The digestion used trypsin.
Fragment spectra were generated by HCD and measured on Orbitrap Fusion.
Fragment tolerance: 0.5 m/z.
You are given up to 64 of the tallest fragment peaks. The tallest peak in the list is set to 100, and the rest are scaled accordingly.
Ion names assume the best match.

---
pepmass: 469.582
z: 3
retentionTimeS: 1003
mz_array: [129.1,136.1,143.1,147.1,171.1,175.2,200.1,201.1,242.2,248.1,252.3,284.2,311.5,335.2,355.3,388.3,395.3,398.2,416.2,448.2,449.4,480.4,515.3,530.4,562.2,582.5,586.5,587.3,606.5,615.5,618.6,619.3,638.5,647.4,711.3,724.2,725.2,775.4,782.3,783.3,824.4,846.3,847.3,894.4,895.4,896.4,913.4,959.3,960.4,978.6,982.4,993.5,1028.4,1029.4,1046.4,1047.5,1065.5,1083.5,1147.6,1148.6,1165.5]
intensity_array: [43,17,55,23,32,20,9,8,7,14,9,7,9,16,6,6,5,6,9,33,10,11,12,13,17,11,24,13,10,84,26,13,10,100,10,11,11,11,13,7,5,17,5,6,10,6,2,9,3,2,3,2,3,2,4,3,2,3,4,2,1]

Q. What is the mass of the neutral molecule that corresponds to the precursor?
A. By the relation M = (m/z − 1.00728) × 3, M is 1405.724 Da.

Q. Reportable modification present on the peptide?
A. Yes, the peptide carries oxidation on M4.

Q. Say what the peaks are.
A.
  129.1 y1-H2O+
  143.1 a2+
  147.1 y1+
  171.1 b2+
  248.1 y2+
  284.2 b3+
  335.2 y3+
  448.2 y4+
  480.4 b8++
  562.2 y9++
  587.3 b5+
  618.6 y10++
  638.5 y11-H2O++
  647.4 y11++
  959.3 b8+
  960.4 b8+ M+1

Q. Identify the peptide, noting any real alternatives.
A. LGLM[Oxidation]REQDISTK
Posterior probability: 99%